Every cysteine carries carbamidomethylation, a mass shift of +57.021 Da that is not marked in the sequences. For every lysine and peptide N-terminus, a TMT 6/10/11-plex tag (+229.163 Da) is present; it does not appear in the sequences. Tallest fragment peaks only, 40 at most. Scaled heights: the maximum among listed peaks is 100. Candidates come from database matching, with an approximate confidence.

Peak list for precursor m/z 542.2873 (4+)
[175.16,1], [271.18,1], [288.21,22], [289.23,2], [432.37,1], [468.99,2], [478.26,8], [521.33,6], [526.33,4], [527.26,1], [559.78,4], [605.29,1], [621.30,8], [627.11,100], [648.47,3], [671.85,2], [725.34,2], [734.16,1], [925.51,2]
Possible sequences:
- YFQGVNKHEDSDIR | 99%
Elemental formula: C90[13C]8H150N24[15N]2O29
Monoisotopic mass: 2165.1271 Da
Intensity explained: 90%
Protein match: Beta-glucuronidase (Gusb, P06760)
Location: 340-353
Species: Rattus norvegicus
Neutral mass: 2165.120 Da
Termini: one end was not made by the enzyme
Stretches of unproven order: Y1-G4, V5-K7, S11-D12
Fragment matches:
[175.16,1] [y1], [271.18,1] [unassigned], [288.21,22] [y2], [289.23,2] [unassigned], [432.37,1] [unassigned], [468.99,2] [unassigned], [478.26,8] [b8+++], [521.33,6] [b9+++], [526.33,4] [unassigned], [527.26,1] [unassigned], [559.78,4] [b10+++], [605.29,1] [y5], [621.30,8] [b12-H2O+++ or b12-NH3+++], [627.11,100] [b12+++], [648.47,3] [b7++], [671.85,2] [unassigned], [725.34,2] [b4], [734.16,1] [unassigned], [925.51,2] [unassigned]

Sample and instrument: This sample is of Rattus norvegicus origin. Sample details: strain: Han Wistar (RjHan:WI); time: 12 weeks on diet; diet: CDAA and CSAA animals mixed in one TMT plex. Digestion enzyme: trypsin. Mass spectrometer Orbitrap Fusion Lumos, fragmentation CID. The fragment scans are low resolution (about ±0.5 m/z).